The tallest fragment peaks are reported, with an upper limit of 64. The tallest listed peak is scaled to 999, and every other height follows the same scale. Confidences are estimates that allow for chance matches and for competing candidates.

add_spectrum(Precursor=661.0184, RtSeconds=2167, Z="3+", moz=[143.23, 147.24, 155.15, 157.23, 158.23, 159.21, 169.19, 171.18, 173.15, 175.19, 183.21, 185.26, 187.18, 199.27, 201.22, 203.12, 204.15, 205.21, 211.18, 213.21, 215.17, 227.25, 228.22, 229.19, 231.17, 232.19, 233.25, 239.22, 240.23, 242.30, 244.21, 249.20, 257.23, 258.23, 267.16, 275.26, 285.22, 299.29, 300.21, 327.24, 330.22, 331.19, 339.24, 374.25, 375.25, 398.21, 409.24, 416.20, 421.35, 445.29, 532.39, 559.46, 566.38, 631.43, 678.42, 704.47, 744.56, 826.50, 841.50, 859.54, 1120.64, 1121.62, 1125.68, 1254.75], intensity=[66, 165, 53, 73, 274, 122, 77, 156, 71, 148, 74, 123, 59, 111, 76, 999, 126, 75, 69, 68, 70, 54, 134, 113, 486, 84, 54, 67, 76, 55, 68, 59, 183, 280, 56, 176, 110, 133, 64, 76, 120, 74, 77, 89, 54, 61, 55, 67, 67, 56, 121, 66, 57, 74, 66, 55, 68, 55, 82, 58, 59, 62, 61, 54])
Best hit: MVVAGVGIEHEDLVSAVQK, very high
Formula: C86H145N23O28S | Precursor error: -0.8 ppm | Explained intensity: 45% | From protein: Mitochondrial-processing peptidase subunit alpha (LOC552175, A0A7M7L5B1) | Residues: 262-280 | Measured neutral mass: 1980.033 Da | Order not fixed by the main ion series: M1-V2, A4-I8, H10-E11
Annotated peaks:
  203.12 a2
  231.17 b2
  258.23 y2-NH3
  257.23 y2-H2O
  275.26 y2
  147.24 y1
  532.39 y5
  330.22 b3
  374.25 y3
  841.50 y8-H2O
  631.43 y6
  744.56 y7
  213.21 b2-H2O
  1125.68 y10
  859.54 y8
  445.29 y4
  826.50 y16^2+
  1254.75 y11

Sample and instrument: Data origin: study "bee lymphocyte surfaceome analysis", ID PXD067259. The biological source of the sample is Apis mellifera. Recorded for this sample: material: hemocytes; extract: cell-surface tryptic shaving peptides. The digest was prepared with trypsin. Spectra were recorded on Orbitrap Exploris 240 using HCD fragmentation. The fragment scans are low resolution (about ±0.5 m/z).